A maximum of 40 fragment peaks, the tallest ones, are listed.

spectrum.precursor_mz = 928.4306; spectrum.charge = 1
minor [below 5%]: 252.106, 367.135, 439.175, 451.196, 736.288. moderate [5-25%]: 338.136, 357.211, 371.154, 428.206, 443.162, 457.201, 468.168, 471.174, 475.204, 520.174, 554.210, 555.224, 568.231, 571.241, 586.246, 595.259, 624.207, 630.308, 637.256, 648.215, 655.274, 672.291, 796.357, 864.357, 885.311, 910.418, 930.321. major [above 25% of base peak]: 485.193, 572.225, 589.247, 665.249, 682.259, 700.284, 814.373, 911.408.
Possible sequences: {"NPSGESQPL": 0.99}
Molecular formula: C38H61N11O16; Monoisotopic mass: 927.4298 Da; Bond coverage: 5 of 8; From protein: Fibronectin (FN1, P02751); Order not fixed by the main ion series: P2-S3, G4-E5, P8-L9
Peak identities: b7 = 700.284; b7-H2O = 682.259; precursor-NH3 = 911.408; b6 = 572.225; y8 = 814.373; b5 = 485.193; b6-H2O = 554.210; a7 = 672.291; precursor-H2O = 910.418; a5 = 457.201; int. PSGESQ = 586.246; b5-NH3 = 468.168; int. PSGE = 371.154; y6 = 630.308; y3 = 357.211; b4-H2O = 338.136

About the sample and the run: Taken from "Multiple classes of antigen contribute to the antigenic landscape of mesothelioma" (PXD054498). The biological material was derived from Homo sapiens. Sample details: material: pleural effusion cells; clinical group: epithelioid malignant pleural mesothelioma; extract: HLA class I peptides (W6/32 immunoprecipitation). The peptides under study were measured in the absence of a protease digestion step. Data acquired on Bruker Daltonics timsTOF series.